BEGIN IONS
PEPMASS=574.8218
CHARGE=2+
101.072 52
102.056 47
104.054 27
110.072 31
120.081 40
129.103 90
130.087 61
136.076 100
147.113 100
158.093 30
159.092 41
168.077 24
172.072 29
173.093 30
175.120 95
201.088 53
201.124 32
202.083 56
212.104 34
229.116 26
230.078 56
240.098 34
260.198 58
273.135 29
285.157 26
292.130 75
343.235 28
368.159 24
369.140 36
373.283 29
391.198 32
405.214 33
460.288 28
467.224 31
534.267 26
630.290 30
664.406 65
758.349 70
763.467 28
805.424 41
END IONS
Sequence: QGAEVYQILK (prob. 99%)
Mods: none; Molecular formula: C52H85N13O16; Monoisotopic mass: 1147.6237 Da; Mass error: +4.6 ppm; Explained intensity: 64%; Cleavages seen: 5 of 9; Precursor neutral mass: 1147.629 Da
Assigned peaks: 101.072: a1+; 102.056: immonium E; 129.103: y1-H2O+; 130.087: y1-NH3+; 136.076: immonium Y; 147.113: y1+; 158.093: a2+; 168.077: b2-H2O+; 173.093: internal-AE-CO; 201.088: internal-AE; 240.098: b3-NH3+; 260.198: y2+; 292.130: internal-YQ; 368.159: b4-H2O+; 369.140: b4-NH3+; 373.283: y3+; 391.198: internal-VYQ; 405.214: internal-YQI; 467.224: b5-H2O+; 630.290: b6-H2O+; 664.406: y5+; 758.349: b7-H2O+; 763.467: y6+

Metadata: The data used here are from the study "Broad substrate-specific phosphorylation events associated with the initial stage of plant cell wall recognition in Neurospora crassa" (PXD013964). The sample material stems from Neurospora crassa. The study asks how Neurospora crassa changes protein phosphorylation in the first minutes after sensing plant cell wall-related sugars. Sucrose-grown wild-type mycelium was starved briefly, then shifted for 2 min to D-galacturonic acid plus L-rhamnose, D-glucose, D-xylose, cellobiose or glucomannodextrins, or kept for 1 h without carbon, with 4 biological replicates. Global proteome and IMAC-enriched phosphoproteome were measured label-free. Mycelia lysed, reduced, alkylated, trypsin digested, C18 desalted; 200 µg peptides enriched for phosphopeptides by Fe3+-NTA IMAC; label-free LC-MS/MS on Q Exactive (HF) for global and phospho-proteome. Recorded for this sample: strain: FGSC 2489; genotype: wild type; medium: Vogel's salts, pre-grown on 2% sucrose; treatment: D-xylose; dose: 2 mM; time: 2 minute. Protease used: trypsin.